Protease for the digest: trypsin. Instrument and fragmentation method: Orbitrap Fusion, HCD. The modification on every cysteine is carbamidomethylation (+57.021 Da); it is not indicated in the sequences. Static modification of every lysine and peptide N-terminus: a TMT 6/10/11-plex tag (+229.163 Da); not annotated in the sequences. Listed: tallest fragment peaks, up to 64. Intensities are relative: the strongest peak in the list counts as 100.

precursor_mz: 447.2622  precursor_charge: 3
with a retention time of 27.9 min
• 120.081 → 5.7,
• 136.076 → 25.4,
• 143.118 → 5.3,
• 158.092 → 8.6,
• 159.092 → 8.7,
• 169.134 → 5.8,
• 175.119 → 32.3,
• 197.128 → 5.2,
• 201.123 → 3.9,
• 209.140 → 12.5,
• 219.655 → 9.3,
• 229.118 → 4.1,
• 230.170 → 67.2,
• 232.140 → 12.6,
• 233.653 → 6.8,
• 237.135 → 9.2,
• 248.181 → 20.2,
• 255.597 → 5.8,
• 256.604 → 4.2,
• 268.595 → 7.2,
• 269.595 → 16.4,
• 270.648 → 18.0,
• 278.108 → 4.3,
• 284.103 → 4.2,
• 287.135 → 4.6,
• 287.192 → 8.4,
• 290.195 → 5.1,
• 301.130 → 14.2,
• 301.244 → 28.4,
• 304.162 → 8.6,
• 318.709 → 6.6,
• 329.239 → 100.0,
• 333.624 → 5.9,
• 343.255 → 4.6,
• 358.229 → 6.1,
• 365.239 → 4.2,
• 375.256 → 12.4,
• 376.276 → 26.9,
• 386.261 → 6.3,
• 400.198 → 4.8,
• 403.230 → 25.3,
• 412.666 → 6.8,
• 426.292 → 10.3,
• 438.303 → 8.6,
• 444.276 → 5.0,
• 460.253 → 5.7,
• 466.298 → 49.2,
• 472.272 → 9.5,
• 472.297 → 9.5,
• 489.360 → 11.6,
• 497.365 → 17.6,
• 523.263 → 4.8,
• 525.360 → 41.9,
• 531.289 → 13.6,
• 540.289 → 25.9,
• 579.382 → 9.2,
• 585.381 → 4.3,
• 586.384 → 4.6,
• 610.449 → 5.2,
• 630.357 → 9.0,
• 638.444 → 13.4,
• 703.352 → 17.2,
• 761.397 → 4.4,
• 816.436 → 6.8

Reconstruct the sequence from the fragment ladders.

The precursor sits at m/z 447.2622 with charge 3+, so the neutral mass is 1338.765 Da.

Reading the y ions from the C-terminus, with water plus a proton (19.018) as the start:
y1 175.119: +156.101 = R
y2 232.140: +57.021 = G
y4 460.253: +228.113 = a gap that may be D + L/I, or E + V, or M + P (this step gives no order)
y5 531.289: +71.036 = A
y6 630.357: +99.068 = V
y7 761.397: +131.040 = M
Mass difference, last y ion to MH+: 578.38 = an open gap

b series, read from the N-terminus, starting from a proton (1.007):
b1 329.239: +328.232 = V with the terminal +229.16
b2 466.298: +137.059 = H
b3 579.382: +113.084 = L/I

From these steps alone: VHLMVA<gap 228.113>GR. L stands for leucine or isoleucine, which have the same mass.

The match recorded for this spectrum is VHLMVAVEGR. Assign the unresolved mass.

Gap 228.113 -> VE (228.111)
The peptide's calculated mass is 1338.764 Da.

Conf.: 99%
Annotated peaks:
158.09 → y1-NH3
175.12 → y1
230.17 → tag ion
232.14 → y2
233.65 → b2²⁺
290.20 → b3²⁺
301.24 → a1
329.24 → b1
438.30 → a2
460.25 → y4
466.30 → b2
531.29 → y5
579.38 → b3
630.36 → y6
761.40 → y7
Likely interfering peptide: VPVLYHVER, 3+, precursor 447.60. Ions: y2 304.16, y3 403.23, b2 426.29, b3 525.36, y4 540.29, b4 638.44, y5 703.35, y6 816.44